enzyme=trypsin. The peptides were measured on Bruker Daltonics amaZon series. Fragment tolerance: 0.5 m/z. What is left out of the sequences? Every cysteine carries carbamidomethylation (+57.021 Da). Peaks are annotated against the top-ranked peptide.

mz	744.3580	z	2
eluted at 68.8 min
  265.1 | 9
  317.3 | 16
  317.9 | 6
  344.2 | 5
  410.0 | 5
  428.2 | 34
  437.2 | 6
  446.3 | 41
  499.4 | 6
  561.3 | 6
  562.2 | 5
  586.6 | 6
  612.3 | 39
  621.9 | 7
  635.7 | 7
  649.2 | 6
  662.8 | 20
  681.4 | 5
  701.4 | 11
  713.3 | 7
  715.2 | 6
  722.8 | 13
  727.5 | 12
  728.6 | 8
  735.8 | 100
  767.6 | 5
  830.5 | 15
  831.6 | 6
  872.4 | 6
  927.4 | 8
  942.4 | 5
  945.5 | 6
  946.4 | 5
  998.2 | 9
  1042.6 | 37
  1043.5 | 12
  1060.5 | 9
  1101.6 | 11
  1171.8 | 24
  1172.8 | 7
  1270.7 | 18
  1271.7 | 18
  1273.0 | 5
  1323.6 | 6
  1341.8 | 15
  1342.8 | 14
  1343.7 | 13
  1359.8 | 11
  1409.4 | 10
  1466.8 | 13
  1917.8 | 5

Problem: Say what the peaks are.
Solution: 265.1: b2, 317.3: y3, 428.2: b3, 446.3: y4, 561.3: y5, 612.3: y10²⁺, 662.8: y11²⁺, 735.8: precursor-H2O²⁺, 830.5: y7, 831.6: y7 isotope, 927.4: b7, 942.4: y8-NH3, 1042.6: b8, 1043.5: b8 isotope, 1060.5: y9, 1171.8: b9, 1172.8: b9 isotope, 1270.7: b10, 1271.7: b10 isotope, 1323.6: b11-H2O, 1341.8: b11, 1342.8: b11 isotope

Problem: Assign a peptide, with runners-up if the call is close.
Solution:
* YTYTELRDEVAK (high, 99%)

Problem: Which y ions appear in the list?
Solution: y3, y4, y5, y7, y9, y10 and y11.

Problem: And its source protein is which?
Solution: Propionate-CoA ligase (prpE2, A0A975BU89), residues 87 to 98 (not unique: other genes encoding it, 1).

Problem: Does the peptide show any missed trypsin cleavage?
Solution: 1 missed, following R7.